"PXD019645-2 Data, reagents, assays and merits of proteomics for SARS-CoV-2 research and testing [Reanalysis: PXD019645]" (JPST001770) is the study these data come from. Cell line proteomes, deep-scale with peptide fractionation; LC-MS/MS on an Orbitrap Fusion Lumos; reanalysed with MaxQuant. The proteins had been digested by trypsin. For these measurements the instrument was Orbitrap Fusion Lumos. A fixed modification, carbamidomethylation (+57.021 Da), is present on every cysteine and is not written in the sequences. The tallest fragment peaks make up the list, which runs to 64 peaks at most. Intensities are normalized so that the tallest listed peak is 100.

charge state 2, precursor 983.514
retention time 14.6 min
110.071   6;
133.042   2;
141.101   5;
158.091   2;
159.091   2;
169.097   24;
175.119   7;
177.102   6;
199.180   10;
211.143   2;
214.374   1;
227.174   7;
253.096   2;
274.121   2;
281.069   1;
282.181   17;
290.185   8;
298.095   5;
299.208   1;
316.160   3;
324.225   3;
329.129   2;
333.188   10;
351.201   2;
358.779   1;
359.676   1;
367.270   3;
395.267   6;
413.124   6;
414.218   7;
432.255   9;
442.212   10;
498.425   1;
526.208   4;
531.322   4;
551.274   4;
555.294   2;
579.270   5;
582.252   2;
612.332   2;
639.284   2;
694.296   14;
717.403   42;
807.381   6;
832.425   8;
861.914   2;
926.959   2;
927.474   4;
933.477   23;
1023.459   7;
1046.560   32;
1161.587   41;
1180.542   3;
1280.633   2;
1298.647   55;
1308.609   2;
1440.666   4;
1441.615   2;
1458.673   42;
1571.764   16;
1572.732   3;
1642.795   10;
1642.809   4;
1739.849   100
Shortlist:
1. ILPALCHDITDWVVGTR (99%)
Mods: only the fixed ones
Chemical formula: C88H140N24O25S
Intensity explained: 88%
Cleavages seen: 15 of 16
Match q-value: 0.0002
Peak assignments: y1 +R = 175.119 | y3 +GT = 333.188 | y4 +V = 432.255 | y5 +V = 531.322 | y6 +W = 717.403 | y7 +D = 832.425 | y8 +T = 933.477 | y9 +I = 1046.560 | y10 +D = 1161.587 | y11 +H = 1298.647 | y12 +C = 1458.673 | y13 +L = 1571.764 | y14 +A = 1642.795 | y15 +P = 1739.849 | y16++ +L = 926.959 | b2 +IL = 227.174 | b3 +P = 324.225 | b4 +A = 395.267 | y1-NH3 = 158.091 | y3-NH3 = 316.160 | y11-H2O = 1280.633 | y12-H2O = 1440.666 | y15-NH3++ = 861.914 | a2 = 199.180 | a4 = 367.270 | int PA-CO = 141.101 | int PA = 169.097 | int LP = 211.143 | int LC = 274.121 | int LPA = 282.181 | int CH = 298.095 | int CHD = 413.124 | int PALC = 442.212 | int LCHD = 526.208 | int PALCH = 579.270 | int PALCHD = 694.296 | immonium H = 110.071 | immonium C(cam) = 133.042 | immonium W = 159.091